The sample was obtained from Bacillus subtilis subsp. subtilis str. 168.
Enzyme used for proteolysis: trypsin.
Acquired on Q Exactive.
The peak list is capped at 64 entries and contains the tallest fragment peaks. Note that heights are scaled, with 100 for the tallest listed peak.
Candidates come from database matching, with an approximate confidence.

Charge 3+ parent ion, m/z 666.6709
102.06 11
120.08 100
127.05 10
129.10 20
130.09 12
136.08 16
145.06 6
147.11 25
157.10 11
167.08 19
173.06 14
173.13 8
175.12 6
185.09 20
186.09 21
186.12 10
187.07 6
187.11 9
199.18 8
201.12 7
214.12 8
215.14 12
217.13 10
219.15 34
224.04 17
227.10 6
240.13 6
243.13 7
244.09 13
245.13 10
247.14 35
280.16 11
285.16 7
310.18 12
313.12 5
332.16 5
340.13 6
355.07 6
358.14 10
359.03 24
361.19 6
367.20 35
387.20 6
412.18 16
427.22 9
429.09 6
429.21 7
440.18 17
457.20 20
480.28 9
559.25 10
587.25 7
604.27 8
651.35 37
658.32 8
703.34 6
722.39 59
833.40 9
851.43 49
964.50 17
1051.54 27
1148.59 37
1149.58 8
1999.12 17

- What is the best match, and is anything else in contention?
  {"GDANVFVFPSLEAGNIGYK": "very strong, 99%"}

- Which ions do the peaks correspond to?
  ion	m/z
y1	147.11
y2	310.18
y3	367.20
y4	480.28
y6	651.35
y7	722.39
y8	851.43
y9	964.50
y10	1051.54
y11	1148.59
b2	173.06
b3	244.09
b4	358.14
b5	457.20
b6	604.27
b7	703.34
y1-H2O	129.10
y1-NH3	130.09
b4-H2O	340.13
b5-NH3	440.18
b6-NH3	587.25
a2	145.06
a5	429.21
int PS-CO	157.10
int PS-H2O	167.08
int SL-CO	173.13
int PS	185.09
int AN	186.09
int NV-CO	186.12
int DA	187.07
int SL	201.12
int NV	214.12
int LE-CO	215.14
int FP-CO	217.13
int VF-CO	219.15
int LE	243.13
int FP	245.13
int VF	247.14
int ANV	285.16
int FPS	332.16
int NVF	361.19
int PSLE	427.22
imm. E	102.06
imm. F	120.08
imm. Y	136.08